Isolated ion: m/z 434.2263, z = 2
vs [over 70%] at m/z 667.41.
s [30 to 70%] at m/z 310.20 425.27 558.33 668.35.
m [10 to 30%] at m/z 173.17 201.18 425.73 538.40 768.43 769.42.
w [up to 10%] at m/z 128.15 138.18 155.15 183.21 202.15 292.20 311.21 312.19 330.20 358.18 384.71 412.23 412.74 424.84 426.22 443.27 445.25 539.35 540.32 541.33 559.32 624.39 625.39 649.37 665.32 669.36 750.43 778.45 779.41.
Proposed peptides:
1) VTEIDYK (0.99)
Chemical formula: C39H62N8O14
Monoisotopic mass: 866.4385 Da
Intensity explained: 74%
Cleavages seen: 5 of 6
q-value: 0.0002
Organism: Bifidobacterium longum
Observed mass: 866.438 Da
Assignments: 173.17 -> a2 | 183.21 -> b2-H2O | 201.18 -> b2 | 310.20 -> y2 | 312.19 -> b3-H2O | 330.20 -> b3 | 384.71 -> y6^2 | 443.27 -> b4 | 538.40 -> y4 | 539.35 -> y4 M+1 | 540.32 -> b5-H2O | 558.33 -> b5 | 559.32 -> b5 M+1 | 667.41 -> y5 | 668.35 -> y5 M+1 | 768.43 -> y6 | 769.42 -> y6 M+1

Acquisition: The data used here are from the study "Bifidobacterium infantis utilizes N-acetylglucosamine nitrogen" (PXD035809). Organisms in this study: Bifidobacterium longum subsp. infantis and Bifidobacterium longum subsp. infantis ATCC 15697 = JCM 1222 = DSM 20088. Digestion of the proteins employed trypsin. Run on Orbitrap Fusion. Fragment tolerance: 0.5 m/z.